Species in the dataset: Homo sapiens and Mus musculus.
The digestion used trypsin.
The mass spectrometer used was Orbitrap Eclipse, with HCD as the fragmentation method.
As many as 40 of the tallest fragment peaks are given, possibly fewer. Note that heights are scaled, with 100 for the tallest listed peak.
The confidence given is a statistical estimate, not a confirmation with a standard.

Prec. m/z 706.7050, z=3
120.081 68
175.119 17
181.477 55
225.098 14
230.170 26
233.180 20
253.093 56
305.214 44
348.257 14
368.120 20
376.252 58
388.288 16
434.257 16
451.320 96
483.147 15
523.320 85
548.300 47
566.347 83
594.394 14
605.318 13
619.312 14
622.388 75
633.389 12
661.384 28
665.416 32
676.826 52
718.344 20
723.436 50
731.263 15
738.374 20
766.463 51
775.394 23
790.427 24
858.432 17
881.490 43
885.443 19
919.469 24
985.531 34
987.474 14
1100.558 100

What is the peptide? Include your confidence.
(tmtpro)-AFVTFDDHDTVDK(tmtpro)
Probability correct: 0.99

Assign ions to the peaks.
[(120.081, "F immonium"), (225.098, "int. DH-CO"), (253.093, "int. DH"), (305.214, "intact tag"), (348.257, "a(1)"), (368.120, "int. DDH"), (376.252, "b(1)"), (451.320, "y(1)"), (483.147, "int. DDHD"), (523.320, "b(2)"), (566.347, "y(2)"), (594.394, "a(3)"), (619.312, "b(8)++"), (622.388, "b(3)"), (665.416, "y(3)"), (676.826, "b(9)++"), (718.344, "b(10)-H2O++"), (723.436, "b(4)"), (766.463, "y(4)"), (881.490, "y(5)"), (985.531, "b(6)"), (1100.558, "b(7)")]

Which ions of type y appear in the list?
y1, y2, y3, y4 and y5.

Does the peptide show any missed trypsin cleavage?
The peptide contains none.